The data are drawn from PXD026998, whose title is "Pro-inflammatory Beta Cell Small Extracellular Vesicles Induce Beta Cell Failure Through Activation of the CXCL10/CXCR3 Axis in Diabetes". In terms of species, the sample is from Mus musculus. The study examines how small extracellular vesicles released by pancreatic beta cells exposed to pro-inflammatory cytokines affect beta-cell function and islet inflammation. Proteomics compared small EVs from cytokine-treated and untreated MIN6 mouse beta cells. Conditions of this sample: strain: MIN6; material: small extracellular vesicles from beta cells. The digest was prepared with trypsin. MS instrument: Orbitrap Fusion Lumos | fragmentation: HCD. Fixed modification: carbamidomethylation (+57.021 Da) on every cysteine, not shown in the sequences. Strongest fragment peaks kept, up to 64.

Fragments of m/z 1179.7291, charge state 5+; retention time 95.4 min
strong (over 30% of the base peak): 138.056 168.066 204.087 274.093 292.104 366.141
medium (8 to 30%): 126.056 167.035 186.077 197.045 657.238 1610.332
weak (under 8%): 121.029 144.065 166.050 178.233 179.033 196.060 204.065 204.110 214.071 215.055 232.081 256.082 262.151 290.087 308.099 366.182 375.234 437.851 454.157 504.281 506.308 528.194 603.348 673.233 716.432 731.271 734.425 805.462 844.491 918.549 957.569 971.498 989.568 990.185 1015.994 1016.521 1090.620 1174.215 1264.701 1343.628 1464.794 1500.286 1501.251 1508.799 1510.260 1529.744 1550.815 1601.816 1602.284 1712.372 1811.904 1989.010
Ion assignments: y2 = 262.151, y3 = 375.234, y4 = 504.281, y5 = 603.348, y6 = 716.432, y7 = 844.491, y8 = 957.569, y11 = 1264.701, b5 = 506.308, b7 = 734.425, b8 = 805.462, b9 = 918.549, b10 = 989.568, b11 = 1090.620, HexNAc fragment = 138.056, HexNAc fragment = 144.065, HexNAc-2H2O = 168.066, HexNAc-H2O = 186.077, HexNAc = 204.087, NeuAc-H2O = 274.093, NeuAc = 292.104, HexHexNAc = 366.141, Hex2HexNAc = 528.194, HexHexNAcNeuAc = 657.238, Y0^2 = 1508.799, Y1^2 = 1610.332
Peptide matches: {"VVHAVEVALATFNAESNGSYLQLVEISR with an N-glycan of about 2878 Da, composition not settled": "strong, 90%"}